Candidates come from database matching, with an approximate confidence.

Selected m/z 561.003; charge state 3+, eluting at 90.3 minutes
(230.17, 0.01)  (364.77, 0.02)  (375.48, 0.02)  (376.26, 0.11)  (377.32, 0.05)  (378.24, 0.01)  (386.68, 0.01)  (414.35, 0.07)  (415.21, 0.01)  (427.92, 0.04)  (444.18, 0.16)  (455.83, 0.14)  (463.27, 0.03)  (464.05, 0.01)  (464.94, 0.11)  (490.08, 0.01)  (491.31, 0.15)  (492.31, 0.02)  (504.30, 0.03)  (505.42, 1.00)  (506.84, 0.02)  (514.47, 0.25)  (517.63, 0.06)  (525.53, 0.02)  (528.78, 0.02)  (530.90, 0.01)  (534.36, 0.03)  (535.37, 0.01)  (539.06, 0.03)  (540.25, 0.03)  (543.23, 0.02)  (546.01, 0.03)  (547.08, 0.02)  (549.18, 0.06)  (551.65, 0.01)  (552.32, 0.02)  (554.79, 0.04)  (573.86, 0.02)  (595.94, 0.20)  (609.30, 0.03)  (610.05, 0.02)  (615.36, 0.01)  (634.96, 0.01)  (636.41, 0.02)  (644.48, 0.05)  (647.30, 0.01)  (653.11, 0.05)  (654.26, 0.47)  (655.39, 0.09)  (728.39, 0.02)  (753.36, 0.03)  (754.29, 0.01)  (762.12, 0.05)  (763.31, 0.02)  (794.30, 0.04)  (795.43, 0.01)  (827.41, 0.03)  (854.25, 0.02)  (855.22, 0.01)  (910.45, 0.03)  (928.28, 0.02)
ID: [+229.1629]-AVSQIVTVYDK[+229.1629]
Estimated confidence: 0.99
Calculated mass: 1679.9864 Da; Share of listed intensity explained: 70%; Bond coverage: 6 of 10; Protein match: E3 ubiquitin-protein ligase BRE1A (RNF20, Q5VTR2); Position in protein: 184-194; Measured neutral mass: 1679.987 Da; Residues the ladder does not order: A1-I5
Peak annotations:
b8-H2O++ 505.42
y3 654.26
b8++ 514.47
b9++ 595.94
y2 491.31
b7-H2O++ 455.83
b7++ 464.94
y1 376.26
y3 isotope 655.39
b6++ 414.35
y5++ 427.92
b6 827.41
y4 753.36
b5 728.39
y2 isotope 492.31
y4 isotope 754.29

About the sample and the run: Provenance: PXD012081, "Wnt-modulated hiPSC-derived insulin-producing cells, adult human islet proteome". Species sampled: Homo sapiens. Sample conditions: run type: fraction series; material: hiPSC-derived pancreatic endocrine cells and adult pancreatic islets (mixed in TMT pool); extract: basic pH reversed-phase peptide fraction. The proteins underwent trypsin digestion. Tandem mass spectra were obtained on Orbitrap Fusion by means of CID fragmentation. Fragment masses are of low resolution, good to about 0.5 m/z.